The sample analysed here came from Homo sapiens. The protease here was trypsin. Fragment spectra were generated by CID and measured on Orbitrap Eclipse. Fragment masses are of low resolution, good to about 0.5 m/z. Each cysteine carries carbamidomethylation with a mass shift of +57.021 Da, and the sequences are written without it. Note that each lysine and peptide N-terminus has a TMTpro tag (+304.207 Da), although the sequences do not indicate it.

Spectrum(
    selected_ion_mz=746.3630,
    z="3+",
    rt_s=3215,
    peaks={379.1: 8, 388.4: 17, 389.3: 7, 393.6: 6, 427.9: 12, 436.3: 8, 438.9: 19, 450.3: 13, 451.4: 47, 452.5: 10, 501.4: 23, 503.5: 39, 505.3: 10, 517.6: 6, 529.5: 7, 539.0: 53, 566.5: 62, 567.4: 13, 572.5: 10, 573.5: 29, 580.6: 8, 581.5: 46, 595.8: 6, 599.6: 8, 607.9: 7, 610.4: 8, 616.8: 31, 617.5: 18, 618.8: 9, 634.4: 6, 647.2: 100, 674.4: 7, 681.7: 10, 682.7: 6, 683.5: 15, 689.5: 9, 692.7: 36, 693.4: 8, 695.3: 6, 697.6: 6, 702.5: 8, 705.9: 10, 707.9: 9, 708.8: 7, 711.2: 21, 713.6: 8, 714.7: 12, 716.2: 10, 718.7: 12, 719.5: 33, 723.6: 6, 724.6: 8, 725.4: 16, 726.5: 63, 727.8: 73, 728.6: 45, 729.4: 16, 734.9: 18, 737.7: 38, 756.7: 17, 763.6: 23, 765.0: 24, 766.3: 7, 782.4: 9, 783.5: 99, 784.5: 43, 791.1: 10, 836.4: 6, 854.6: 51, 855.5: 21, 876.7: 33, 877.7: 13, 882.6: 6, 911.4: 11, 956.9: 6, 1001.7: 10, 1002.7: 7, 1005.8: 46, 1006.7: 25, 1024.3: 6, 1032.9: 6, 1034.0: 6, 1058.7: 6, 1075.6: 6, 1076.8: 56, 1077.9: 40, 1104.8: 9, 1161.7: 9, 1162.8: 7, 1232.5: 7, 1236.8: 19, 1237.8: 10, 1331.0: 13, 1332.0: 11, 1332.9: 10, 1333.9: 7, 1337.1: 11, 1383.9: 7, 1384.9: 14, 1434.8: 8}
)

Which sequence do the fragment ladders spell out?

The 3+ precursor at m/z 746.3630 corresponds to a neutral mass of 2236.067 Da.

y ladder (C-terminus first), start = water + proton (19.018):
y1 451.4: +432.4 = K(+304.21)
y2 566.5: +115.1 = D
y3 726.5: +160.0 = C(+57.02)
y4 783.5: +57.0 = G
y5 854.6: +71.1 = A
y6 1001.7: +147.1 = a gap consistent with F, or M(+15.99)
y7 1161.7: +160.0 = C(+57.02)
From the final y ion to the whole peptide (MH+): 1075.4 = a gap, left open

Beginning at a proton (1.007), read the b ions from the N-terminus:
b(n) 634.4: +633.4 = a gap, left open
b(n) 763.6: +129.2 = E
b(n) 876.7: +113.1 = L/I
b(n) 1005.8: +129.1 = E
b(n) 1076.8: +71.0 = A
b(n) 1236.8: +160.0 = C(+57.02)
b(n) 1383.9: +147.1 = a gap consistent with F, or M(+15.99)

What the steps support is [633.4 Da]ELEAC[147.1 Da]AGCDK; they leave the rest open. L is written for L/I.

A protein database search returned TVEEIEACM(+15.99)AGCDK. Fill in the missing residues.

Gap 633.4 -> (+304.21)-TVE (633.366)
Gap 147.1 -> M(+15.99) (147.035)
Peptide mass: 2236.067 Da (calculated).

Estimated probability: 0.99
Peak identities: 427.9 y5^2, 451.4 y1, 452.5 y1+i, 501.4 y6^2, 539.0 b7^2, 566.5 y2, 567.4 y2+i, 572.5 y7-18^2, 581.5 y7^2, 616.8 y8^2, 634.4 b3, 681.7 y9^2, 683.5 b9-18^2, 692.7 b9^2, 726.5 y3, 727.8 b10^2, 756.7 b11^2, 763.6 b4, 783.5 y4, 784.5 y4+i, 854.6 y5, 855.5 y5+i, 876.7 b5, 877.7 b5+i, 1001.7 y6, 1002.7 y6+i, 1005.8 b6, 1006.7 b6+i, 1058.7 b7-18, 1076.8 b7, 1077.9 b7+i, 1161.7 y7, 1162.8 y7+i, 1236.8 b8, 1237.8 b8+i, 1383.9 b9